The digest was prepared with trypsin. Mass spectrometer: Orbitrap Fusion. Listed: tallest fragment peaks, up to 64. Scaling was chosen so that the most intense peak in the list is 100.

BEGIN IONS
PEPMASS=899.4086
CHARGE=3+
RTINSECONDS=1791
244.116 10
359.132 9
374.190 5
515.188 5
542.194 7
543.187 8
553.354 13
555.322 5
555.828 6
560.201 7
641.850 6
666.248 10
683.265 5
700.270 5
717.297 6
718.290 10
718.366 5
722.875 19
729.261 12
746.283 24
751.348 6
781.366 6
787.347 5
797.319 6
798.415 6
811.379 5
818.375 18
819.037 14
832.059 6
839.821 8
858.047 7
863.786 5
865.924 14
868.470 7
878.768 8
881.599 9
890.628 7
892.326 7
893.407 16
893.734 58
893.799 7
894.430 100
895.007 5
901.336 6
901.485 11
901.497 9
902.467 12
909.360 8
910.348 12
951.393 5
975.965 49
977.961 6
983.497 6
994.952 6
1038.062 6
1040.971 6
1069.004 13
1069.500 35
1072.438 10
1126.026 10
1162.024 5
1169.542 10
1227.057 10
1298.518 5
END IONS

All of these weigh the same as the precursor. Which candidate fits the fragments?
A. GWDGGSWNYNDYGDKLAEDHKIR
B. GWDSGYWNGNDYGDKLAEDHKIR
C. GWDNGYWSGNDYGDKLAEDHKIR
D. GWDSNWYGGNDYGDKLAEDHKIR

D, which is GWDSNWYGGNDYGDKLAEDHKIR. In terms of matched b and y ions, the counts are 12 for A, 11 for B, 9 for C and 16 for D.

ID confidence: almost certain
Annotated peaks: 553.354 y4, 868.470 y7 +AED, 555.322 y9 2+ +KL, 722.875 y12 2+ +YGD, 865.924 y15 2+ +GND, 894.430 y16 2+ +G, 975.965 y17 2+ +Y, 1069.004 y18 2+ +W, 1126.026 y19 2+ +N, 1169.542 y20 2+ +S, 1227.057 y21 2+ +D, 818.375 y21 3+, 359.132 b3 +GWD, 560.201 b5 +SN, 746.283 b6 +W, 909.360 b7 +Y, 1072.438 b19 2+, 542.194 b5-H2O, 543.187 b5-NH3, 729.261 b6-NH3, 892.326 b7-NH3, 718.290 a6, 893.407 p-H2O 3+, 893.734 p-NH3 3+, 555.828 y9 2+ M+1